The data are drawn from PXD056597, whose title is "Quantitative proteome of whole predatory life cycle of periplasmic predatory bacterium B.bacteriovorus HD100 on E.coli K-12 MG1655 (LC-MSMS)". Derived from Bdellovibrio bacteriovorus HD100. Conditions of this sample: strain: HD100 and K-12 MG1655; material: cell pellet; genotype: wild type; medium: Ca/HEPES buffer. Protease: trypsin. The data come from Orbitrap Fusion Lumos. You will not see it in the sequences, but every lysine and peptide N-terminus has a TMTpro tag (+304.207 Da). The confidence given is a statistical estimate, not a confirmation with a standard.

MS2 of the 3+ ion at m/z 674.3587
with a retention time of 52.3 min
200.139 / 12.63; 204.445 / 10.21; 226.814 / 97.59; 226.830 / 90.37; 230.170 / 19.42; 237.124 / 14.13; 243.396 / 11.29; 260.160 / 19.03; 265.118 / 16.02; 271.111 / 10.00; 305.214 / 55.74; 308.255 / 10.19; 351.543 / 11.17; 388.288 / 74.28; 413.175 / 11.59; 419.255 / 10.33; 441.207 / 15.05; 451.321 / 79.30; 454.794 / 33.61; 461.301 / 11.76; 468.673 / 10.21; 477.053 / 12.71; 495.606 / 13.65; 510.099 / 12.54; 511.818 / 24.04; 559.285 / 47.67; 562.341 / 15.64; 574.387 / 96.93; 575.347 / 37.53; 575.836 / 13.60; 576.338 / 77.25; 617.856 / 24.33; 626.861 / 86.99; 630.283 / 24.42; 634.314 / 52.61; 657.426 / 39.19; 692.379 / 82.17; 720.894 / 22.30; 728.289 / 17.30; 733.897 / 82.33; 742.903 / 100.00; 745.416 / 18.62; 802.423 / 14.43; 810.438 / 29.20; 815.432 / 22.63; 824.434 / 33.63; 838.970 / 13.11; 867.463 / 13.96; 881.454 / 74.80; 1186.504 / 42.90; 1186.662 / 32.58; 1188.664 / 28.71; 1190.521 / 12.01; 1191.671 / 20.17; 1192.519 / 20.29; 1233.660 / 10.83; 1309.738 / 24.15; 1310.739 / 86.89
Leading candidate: NGKNETMTYNIQ
ID confidence: 0.99
Modifications: only the fixed ones; Bonds covered: 9 of 11; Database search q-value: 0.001; Protein: General secretion pathway protein C (gspC, Q6MMM7); Residues: 293-304; Protein's organism: Bdellovibrio bacteriovorus; Precursor neutral mass: 2020.054 Da
Matched peaks: 260.160 is y2, 419.255 is b1, 454.794 is b3²⁺, 511.818 is b4²⁺, 576.338 is b5²⁺, 626.861 is b6²⁺, 692.379 is b7²⁺, 742.903 is b8²⁺, 824.434 is b9²⁺, 881.454 is b10²⁺, 617.856 is b6-H2O²⁺, 733.897 is b8-H2O²⁺, 815.432 is b9-H2O²⁺, 305.214 is whole tag